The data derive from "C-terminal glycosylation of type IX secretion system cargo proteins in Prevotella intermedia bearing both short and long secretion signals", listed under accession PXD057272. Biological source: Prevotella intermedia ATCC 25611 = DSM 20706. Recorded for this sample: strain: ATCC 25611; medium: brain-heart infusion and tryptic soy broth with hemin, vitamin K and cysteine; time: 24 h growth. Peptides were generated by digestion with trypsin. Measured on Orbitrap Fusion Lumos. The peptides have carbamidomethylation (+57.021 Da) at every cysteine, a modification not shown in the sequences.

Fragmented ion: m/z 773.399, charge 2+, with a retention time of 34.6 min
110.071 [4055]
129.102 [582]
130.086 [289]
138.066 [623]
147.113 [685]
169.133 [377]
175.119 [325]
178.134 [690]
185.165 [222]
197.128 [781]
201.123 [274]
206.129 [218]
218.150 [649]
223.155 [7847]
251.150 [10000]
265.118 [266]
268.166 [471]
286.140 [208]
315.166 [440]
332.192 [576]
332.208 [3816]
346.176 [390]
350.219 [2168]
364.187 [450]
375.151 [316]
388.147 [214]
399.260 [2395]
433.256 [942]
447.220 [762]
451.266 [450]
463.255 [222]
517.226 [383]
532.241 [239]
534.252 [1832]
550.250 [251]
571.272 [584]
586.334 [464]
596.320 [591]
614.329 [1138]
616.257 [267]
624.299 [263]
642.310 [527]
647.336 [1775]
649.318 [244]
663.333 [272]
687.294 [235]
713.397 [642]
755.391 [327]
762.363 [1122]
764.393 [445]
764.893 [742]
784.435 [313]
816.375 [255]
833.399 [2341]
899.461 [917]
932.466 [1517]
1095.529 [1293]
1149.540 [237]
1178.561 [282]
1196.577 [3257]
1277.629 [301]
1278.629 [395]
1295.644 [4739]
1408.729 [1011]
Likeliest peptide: HLVTYVADLSDNAK
P(correct): 99%
Elemental formula: C68H108N18O23 | Explained intensity: 86% | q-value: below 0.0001 | Measured neutral mass: 1544.783 Da
Interpreted peaks:
- y1, 147.11
- y2, 218.15
- y3, 332.19
- y4, 447.22
- y5, 534.25
- y6, 647.34
- y7, 762.36
- y8, 833.40
- y9, 932.47
- y10, 1095.53
- y11, 1196.58
- y12, 1295.64
- y13, 1408.73
- b2, 251.15
- b3, 350.22
- b4, 451.27
- b5, 614.33
- b6, 713.40
- b7, 784.44
- b8, 899.46
- y1-H2O, 129.10
- y1-NH3, 130.09
- y2-NH3, 201.12
- y3-NH3, 315.17
- y5-NH3, 517.23
- y8-NH3, 816.38
- y11-H2O, 1178.56
- y12-H2O, 1277.63
- y12-NH3, 1278.63
- b3-H2O, 332.21
- b4-H2O, 433.26
- b5-H2O, 596.32
- a2, 223.16
- a5, 586.33
- prec-H2O 2+, 764.39
- internal TY, 265.12
- internal VAD, 286.14
- internal VTY-H2O, 346.18
- internal VTY, 364.19
- internal SDNA, 388.15
- internal VTYV, 463.26
- immonium H, 110.07
- prec-H2O 2+ iso1, 764.89